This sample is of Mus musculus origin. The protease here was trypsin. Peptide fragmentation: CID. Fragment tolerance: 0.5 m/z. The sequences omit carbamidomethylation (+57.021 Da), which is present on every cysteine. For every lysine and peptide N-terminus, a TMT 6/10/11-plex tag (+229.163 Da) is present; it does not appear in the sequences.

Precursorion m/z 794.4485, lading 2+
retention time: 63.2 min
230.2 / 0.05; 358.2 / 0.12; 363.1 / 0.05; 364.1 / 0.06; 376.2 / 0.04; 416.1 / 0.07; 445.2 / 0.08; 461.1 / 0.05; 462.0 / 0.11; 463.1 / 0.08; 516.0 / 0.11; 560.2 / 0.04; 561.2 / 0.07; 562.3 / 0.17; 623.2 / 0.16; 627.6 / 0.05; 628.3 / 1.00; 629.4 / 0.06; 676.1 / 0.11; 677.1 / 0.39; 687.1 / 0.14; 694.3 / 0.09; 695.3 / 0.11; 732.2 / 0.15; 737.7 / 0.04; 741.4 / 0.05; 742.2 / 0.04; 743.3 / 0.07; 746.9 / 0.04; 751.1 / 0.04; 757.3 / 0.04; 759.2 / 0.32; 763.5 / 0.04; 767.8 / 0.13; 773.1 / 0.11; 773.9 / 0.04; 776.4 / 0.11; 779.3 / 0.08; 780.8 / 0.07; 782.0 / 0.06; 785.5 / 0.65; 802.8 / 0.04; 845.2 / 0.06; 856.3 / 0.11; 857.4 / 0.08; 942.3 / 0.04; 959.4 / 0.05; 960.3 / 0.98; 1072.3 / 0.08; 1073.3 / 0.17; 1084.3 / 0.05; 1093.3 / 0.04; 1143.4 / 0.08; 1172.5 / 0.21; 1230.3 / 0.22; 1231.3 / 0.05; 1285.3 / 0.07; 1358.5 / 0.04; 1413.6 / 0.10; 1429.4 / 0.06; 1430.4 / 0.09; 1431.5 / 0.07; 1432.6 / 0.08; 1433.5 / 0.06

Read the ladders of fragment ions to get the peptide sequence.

Neutral mass 1586.882 Da (precursor m/z 794.4485, 2+).

y ions: C-terminus first, starting mass water plus a proton (19.018):
y 416.1: +397.1 = residues left unassigned
y 628.3: +212.2 = tentatively D + P, or L/I + V, order unknown
y 743.3: +115.0 = D
y 856.3: +113.0 = L/I
y 1072.3: +216.0 = tentatively D + T, or E + S, order unknown
y 1143.4: +71.1 = A
y 1230.3: +86.9 = S
Whole peptide (MH+) minus the last y ion: 357.6 = Q with the terminal +229.16

The b ladder begins at 1.007 (a proton) and is read from the N-terminus:
b1 358.2: +357.2 = Q with the terminal +229.16
b2 445.2: +87.0 = S
b3 516.0: +70.8 = A
b5 732.2: +216.2 = tentatively D + T, or E + S, order unknown
b6 845.2: +113.0 = L/I
b7 960.3: +115.1 = D
b8 1073.3: +113.0 = L/I
b9 1172.5: +99.2 = V
b11 1413.6: +241.1 = tentatively L/I + Q, order unknown
What is left from the last b ion to MH+ less water: 156.3 = R

Together the steps give QSA[gap 216.2]LDLV[gap 241.1]R, with each open stretch written as its mass. Mass does not tell L from I, so L stands for either.

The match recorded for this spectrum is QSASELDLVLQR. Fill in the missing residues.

SE weighs 216.075, for the gap of 216.2.
LQ weighs 241.143, for the gap of 241.1.
Calculated mass 1586.883 Da; observed 1586.882 Da.

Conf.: 0.99
Peak labels: 628.3 y5, 960.3 b7, 785.5 precursor-H2O^2, 1230.3 y11, 1172.5 b9, 1073.3 b8, 732.2 b5, 358.2 b1, 516.0 b3, 856.3 y7, 1413.6 b11, 445.2 b2, 1072.3 y9, 1143.4 y10, 743.3 y6, 416.1 y3, 629.4 y5 13C, 845.2 b6, 1231.3 y11 13C, 942.3 b7-H2O